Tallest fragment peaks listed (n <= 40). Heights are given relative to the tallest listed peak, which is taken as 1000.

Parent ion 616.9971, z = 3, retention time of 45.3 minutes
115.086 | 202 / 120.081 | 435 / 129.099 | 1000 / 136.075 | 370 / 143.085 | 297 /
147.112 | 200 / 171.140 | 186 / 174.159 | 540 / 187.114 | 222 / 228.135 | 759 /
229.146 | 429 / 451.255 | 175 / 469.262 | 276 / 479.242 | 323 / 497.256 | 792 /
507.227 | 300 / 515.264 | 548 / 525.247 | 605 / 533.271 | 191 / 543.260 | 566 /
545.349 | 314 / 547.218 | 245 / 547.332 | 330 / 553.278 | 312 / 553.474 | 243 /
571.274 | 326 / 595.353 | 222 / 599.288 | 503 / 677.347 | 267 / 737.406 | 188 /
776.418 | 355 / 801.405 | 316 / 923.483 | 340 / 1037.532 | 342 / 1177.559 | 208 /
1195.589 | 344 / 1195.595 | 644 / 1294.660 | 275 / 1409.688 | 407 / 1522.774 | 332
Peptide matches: {"GAVVIDVGTNFVEDASKK": "firm"}
Calculated mass: 1847.9629 Da | Precursor error: +3.6 ppm | Intensity explained: 29% | Backbone bonds with an ion: 10 of 17 | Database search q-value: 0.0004 | Measured neutral mass: 1847.969 Da | Residues whose order the peaks leave open: G1-V3, G8-T9, E13-K17
Interpreted peaks: 147.112 is y1 | 677.347 is y6 | 776.418 is y7 | 923.483 is y8 | 1037.532 is y9 | 1195.595 is y11 | 1294.660 is y12 | 1409.688 is y13 | 1522.774 is y14 | 228.135 is b3 | 120.081 is imm(F)

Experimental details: Cleavage enzyme: trypsin.